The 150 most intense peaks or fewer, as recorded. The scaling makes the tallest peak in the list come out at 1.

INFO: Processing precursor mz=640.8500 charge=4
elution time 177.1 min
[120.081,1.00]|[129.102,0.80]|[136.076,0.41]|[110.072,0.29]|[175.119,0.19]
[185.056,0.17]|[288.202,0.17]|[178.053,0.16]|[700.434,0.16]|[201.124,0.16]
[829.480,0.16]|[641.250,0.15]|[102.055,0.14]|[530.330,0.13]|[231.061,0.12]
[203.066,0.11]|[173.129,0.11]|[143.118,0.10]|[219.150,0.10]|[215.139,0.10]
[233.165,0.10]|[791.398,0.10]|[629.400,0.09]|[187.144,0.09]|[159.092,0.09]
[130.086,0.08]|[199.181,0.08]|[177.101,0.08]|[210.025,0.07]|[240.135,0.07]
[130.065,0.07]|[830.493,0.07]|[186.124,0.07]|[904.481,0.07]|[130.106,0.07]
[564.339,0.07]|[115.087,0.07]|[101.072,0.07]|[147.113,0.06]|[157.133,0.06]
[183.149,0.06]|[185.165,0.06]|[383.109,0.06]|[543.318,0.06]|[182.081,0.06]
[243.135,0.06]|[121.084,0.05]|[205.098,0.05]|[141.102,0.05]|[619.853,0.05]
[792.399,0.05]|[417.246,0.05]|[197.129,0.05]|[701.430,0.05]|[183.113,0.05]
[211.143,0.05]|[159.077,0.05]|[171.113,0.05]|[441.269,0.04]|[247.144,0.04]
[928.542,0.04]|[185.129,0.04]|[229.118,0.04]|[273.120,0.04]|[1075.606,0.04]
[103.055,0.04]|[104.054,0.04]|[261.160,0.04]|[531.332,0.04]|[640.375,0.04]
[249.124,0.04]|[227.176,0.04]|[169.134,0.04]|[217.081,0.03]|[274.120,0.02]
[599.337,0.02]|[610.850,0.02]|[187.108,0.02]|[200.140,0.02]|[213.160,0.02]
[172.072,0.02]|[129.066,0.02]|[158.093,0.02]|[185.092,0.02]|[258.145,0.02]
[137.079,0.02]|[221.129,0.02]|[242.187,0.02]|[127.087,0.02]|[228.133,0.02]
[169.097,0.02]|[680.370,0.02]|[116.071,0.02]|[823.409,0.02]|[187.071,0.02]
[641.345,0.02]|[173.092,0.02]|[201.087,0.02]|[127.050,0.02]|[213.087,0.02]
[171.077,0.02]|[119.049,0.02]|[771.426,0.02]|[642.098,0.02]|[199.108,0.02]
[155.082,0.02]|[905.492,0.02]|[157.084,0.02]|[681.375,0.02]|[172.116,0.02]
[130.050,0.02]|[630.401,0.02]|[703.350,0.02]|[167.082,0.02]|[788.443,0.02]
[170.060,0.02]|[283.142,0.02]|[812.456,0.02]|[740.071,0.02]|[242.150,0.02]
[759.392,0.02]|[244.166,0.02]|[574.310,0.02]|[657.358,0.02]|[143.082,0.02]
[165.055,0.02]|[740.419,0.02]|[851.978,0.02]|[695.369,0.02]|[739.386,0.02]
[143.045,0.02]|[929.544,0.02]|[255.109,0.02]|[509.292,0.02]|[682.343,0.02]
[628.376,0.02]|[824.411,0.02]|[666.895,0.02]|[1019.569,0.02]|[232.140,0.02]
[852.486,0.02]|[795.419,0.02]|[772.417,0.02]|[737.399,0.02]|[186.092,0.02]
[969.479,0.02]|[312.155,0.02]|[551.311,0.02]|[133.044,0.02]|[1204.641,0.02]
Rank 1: DDLGNTLEKKGGKEFVEAVLELR (prob. 0.90)
Modifications: none; Theoretical neutral mass: 2559.3544 Da; Bonds covered: 10 of 22; Stretches of unproven order: L3-E14
Fragment matches: 175.119: y(1), 288.202: y(2), 417.246: y(3), 530.330: y(4), 629.400: y(5), 700.434: y(6), 829.480: y(7), 928.542: y(8), 1075.606: y(9), 231.061: b(2), 158.093: y(1)-NH3, 812.456: y(7)-NH3, 203.066: a(2), 255.109: int GNT-H2O, 273.120: int GNT, 102.055: imm. E, 120.081: imm. F, 121.084: imm. F 13C, 531.332: y(4) 13C, 630.401: y(5) 13C, 929.544: y(8) 13C

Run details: Sample source (organism): Homo sapiens. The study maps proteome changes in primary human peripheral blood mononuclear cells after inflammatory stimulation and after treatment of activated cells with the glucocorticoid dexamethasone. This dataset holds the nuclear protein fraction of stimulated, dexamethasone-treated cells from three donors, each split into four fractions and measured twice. Primary PBMCs stimulated and dexamethasone-treated; nuclear proteins extracted and fractionated into four fractions; shotgun LC-MS/MS on a Q Exactive. Recorded for this sample: material: peripheral blood mononuclear cells; treatment: inflammatory stimulation plus dexamethasone; extract: nuclear proteins; method: Q Exactive LC-MS/MS. Peptide fragmentation: HCD.